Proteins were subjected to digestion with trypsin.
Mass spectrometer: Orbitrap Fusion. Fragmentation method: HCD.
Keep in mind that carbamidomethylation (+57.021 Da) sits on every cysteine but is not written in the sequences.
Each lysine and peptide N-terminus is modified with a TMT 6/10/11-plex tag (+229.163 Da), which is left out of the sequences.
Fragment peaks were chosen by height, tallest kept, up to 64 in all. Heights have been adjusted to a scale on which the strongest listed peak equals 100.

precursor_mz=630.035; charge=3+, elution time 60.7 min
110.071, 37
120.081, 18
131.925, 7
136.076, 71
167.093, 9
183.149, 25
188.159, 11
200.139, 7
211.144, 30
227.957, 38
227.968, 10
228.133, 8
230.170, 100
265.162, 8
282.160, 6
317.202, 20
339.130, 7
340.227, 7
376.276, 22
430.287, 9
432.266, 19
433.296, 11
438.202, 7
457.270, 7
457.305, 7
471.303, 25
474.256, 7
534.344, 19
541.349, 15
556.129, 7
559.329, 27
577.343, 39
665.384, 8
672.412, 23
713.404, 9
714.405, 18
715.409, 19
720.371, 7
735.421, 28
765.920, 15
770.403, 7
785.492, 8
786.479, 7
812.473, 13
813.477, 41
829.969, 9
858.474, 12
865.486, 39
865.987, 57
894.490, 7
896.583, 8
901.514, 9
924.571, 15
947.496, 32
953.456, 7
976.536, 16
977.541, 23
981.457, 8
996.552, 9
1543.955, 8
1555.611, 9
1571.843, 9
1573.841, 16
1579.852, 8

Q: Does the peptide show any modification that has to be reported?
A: None to report.

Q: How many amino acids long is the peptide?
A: Residues: 13.

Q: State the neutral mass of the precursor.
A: Computed: 1887.083 Da. Method: (m/z − 1.00728) × 3.

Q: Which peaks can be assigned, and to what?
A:
376.276 → y1 +K
433.296 → y2 +G
534.344 → y3 +T
735.421 → y5 +SN
947.496 → y7 +PD
474.256 → y7++
665.384 → y10++ +LLR
317.202 → b1 +S
430.287 → b2 +L
559.329 → b3 +E
672.412 → b4 +L
785.492 → b5 +L
471.303 → b6++ +R
577.343 → b8++ +PD
924.571 → b6-NH3
230.170 → tag ion

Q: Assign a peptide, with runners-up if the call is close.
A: SLELLRPDSNTGK
P(correct): 0.99